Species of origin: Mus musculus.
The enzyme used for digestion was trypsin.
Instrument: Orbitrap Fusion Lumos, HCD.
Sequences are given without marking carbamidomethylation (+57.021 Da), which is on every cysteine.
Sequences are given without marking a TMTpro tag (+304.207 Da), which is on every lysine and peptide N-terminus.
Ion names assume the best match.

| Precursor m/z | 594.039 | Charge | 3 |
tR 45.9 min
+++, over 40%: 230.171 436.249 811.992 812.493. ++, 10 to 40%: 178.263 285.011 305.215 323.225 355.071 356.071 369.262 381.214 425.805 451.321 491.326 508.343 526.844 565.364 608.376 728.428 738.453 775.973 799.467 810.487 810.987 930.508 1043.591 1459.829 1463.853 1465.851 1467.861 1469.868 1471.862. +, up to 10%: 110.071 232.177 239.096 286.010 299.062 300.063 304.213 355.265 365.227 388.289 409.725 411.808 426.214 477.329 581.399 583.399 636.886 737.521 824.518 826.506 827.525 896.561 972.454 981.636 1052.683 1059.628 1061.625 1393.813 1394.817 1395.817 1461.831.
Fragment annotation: 305.215 [cleaved tag], 369.262 [b1^2], 425.805 [b2^2], 451.321 [y1], 491.326 [b3^2], 508.343 [y2], 526.844 [b4^2], 565.364 [y3], 608.376 [b5^2], 636.886 [b6^2], 728.428 [y4], 737.521 [b1], 799.467 [y5], 930.508 [y6], 981.636 [b3], 1043.591 [y7], 1052.683 [b4]
Possible peptides:
1. KLMAYGGK (firm)
Modifications: only the fixed ones | Calculated mass: 1779.0898 Da | Share of listed intensity explained: 29% | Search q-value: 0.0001 | Source protein: Laminin subunit alpha-2 (Lama2, Q60675) | Organism: Mus musculus | Order taken from the database: none